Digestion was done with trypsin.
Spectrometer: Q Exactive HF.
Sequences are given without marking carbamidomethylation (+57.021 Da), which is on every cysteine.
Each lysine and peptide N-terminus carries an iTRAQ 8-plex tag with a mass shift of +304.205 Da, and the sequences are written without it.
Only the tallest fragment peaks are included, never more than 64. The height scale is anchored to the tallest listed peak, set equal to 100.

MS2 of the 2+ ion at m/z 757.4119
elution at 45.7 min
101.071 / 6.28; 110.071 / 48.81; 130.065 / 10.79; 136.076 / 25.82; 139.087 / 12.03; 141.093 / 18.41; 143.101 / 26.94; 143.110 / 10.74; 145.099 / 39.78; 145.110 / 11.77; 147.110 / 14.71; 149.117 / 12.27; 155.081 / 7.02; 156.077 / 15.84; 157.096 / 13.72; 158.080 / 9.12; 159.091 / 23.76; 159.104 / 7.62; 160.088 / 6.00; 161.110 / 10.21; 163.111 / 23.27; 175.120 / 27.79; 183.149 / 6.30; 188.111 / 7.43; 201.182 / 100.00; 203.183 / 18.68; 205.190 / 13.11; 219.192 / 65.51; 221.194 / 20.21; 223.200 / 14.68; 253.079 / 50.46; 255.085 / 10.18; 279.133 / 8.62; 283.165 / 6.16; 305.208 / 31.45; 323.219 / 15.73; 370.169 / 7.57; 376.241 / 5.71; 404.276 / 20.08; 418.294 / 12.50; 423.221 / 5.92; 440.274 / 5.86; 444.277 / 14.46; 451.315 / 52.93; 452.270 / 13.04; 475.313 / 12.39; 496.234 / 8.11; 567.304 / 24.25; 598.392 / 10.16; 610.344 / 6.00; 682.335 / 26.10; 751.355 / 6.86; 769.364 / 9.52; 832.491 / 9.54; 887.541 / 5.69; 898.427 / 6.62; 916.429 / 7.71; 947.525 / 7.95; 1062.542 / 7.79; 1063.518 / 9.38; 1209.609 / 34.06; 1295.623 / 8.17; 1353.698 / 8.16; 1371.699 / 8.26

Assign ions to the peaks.
451.32 = y1, 682.34 = b3, 567.30 = b2, 598.39 = y2, 832.49 = y4, 769.36 = b4, 1063.52 = b6, 947.53 = y5, 1062.54 = y6, 916.43 = b5, 751.36 = b4-H2O, 898.43 = b5-H2O

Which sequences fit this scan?
FDDSFFK (99%)

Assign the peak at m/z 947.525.
The peak at m/z 947.525 is the ion y5, which here means the last 5 residues (DSFFK), charge 1+.

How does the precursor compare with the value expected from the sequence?
The error is +1.2 ppm relative to the theoretical m/z of 757.4110.

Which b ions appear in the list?
b2, b3, b4, b5 and b6.

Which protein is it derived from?
SHSP domain-containing protein (C7M84_023547, A0A3R7PUW0), residues 23 to 29.